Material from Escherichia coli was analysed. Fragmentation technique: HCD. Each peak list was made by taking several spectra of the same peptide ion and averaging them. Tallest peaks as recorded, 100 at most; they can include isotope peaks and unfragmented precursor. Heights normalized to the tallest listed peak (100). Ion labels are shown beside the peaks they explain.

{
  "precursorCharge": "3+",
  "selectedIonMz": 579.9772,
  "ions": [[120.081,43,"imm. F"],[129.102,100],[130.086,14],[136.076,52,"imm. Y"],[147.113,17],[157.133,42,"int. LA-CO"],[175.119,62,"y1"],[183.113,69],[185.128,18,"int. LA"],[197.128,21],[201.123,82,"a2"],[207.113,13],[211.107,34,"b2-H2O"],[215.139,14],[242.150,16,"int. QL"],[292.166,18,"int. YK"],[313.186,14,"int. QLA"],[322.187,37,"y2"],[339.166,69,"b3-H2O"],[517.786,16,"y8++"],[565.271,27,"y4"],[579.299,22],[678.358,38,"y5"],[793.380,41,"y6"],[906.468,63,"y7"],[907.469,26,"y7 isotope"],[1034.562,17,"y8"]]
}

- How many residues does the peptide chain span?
  14 residues in total.

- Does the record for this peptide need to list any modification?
  No, nothing to report.

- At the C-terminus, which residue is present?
  It is arginine (R).

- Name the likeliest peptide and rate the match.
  {"EVQLAYKLDINEFR": "99%"}